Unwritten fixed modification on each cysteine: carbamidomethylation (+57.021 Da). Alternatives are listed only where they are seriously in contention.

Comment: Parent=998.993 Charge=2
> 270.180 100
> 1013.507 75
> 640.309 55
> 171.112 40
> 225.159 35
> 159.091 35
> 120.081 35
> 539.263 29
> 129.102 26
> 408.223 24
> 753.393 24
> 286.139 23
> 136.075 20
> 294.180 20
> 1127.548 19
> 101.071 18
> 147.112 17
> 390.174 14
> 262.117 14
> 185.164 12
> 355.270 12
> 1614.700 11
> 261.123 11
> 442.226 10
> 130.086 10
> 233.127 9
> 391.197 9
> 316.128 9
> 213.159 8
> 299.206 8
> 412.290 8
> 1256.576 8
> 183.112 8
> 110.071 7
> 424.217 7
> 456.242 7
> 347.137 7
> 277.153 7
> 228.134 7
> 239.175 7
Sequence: LGVLGDWENPYLTMNFK [almost certain]
Modifications: none
Elemental formula: C93H137N21O26S
Theoretical neutral mass: 1995.9764 Da
Intensity explained: 79%
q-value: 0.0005
Measured neutral mass: 1995.971 Da
Explained peaks:
- b3, 270.180
- y8, 1013.507
- y5, 640.309
- b2, 171.112
- immonium W, 159.091
- immonium F, 120.081
- y4, 539.263
- y1-H2O, 129.102
- y3, 408.223
- y6, 753.393
- internal LGD, 286.139
- immonium Y, 136.075
- y2, 294.180
- y9, 1127.548
- y1, 147.112
- internal NF, 262.117
- internal VL-CO, 185.164
- internal PY, 261.123
- y1-NH3, 130.086
- internal PY-CO, 233.127
- y3-NH3, 391.197
- internal WE, 316.128
- internal VL, 213.159
- internal TMN, 347.137
- y2-NH3, 277.153

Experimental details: The proteins underwent trypsin digestion. Instrument | Q Exactive. These are deconvoluted peaks, so an ion of higher charge, the precursor included, can appear at its 1+ m/z.